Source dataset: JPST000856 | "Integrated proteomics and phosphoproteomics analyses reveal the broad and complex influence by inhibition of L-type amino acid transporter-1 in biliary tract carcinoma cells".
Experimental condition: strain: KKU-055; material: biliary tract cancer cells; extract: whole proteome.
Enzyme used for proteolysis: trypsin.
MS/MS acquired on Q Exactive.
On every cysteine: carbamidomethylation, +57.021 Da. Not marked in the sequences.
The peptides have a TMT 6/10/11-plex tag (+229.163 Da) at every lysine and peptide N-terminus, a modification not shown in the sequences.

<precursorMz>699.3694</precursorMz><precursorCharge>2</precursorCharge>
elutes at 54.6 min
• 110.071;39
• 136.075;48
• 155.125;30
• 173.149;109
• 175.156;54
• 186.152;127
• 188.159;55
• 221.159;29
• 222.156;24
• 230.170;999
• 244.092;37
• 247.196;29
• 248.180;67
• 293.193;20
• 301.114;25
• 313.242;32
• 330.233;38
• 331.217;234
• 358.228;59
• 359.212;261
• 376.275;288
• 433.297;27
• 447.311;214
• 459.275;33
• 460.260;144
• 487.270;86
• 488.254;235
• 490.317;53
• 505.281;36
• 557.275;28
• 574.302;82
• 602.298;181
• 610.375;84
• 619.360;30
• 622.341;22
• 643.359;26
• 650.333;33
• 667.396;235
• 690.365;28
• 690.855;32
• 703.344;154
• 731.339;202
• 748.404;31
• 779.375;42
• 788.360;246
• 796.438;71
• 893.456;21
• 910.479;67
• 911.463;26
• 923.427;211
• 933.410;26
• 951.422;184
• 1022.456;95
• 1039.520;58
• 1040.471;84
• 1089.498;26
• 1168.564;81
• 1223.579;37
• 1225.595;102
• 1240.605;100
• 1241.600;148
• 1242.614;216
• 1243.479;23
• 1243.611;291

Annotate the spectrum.
376.275: y1 +K
447.311: y2 +A
610.375: y3 +Y
667.396: y4 +G
796.438: y5 +E
910.479: y6 +N
1039.520: y7 +E
359.212: b1 +E
488.254: b2 +E
602.298: b3 +N
731.339: b4 +E
788.360: b5 +G
951.422: b6 +Y
1022.456: b7 +A
893.456: y6-17
933.410: b6-18
331.217: a1
460.260: a2
574.302: a3
703.344: a4
923.427: a6
690.365: parent-18(2+)
690.855: parent-17(2+)
244.092: internal EN
301.114: internal NEG
136.075: imm Y
230.170: tag ion

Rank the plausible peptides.
EENEGYAK
Estimated probability: 0.99
Other possibilities: -

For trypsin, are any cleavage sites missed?
Count: 0.

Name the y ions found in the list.
y1, y2, y3, y4, y5, y6 and y7.

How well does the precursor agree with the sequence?
The m/z should be 699.3693 in theory, so the error is +0.2 ppm.